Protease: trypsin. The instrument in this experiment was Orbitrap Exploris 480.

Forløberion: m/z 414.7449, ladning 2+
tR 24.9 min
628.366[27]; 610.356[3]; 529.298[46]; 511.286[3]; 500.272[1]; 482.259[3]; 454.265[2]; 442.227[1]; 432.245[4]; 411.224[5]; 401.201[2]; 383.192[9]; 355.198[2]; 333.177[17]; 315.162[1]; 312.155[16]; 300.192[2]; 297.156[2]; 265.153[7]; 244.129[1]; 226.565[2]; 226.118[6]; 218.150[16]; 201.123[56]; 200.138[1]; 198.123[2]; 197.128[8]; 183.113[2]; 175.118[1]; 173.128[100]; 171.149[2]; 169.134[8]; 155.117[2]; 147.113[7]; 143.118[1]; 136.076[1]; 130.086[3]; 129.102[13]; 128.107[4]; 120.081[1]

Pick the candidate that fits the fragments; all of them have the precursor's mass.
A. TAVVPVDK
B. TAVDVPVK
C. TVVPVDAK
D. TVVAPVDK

C

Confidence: 99%
What each peak is: 129.102 [y1-H2O], 130.086 [y1-NH3], 147.113 [y1], 169.134 [int(VP-CO)], 173.128 [a2], 183.113 [b2-H2O], 197.128 [int(VP)], 200.138 [y2-H2O], 201.123 [b2], 218.150 [y2], 265.153 [y5^2], 300.192 [b3], 312.155 [int(PVD)], 315.162 [y3-H2O], 333.177 [y3], 383.192 [int(PVDA)], 411.224 [int(VPVD)], 432.245 [y4], 511.286 [y5-H2O], 529.298 [y5], 610.356 [y6-H2O], 628.366 [y6]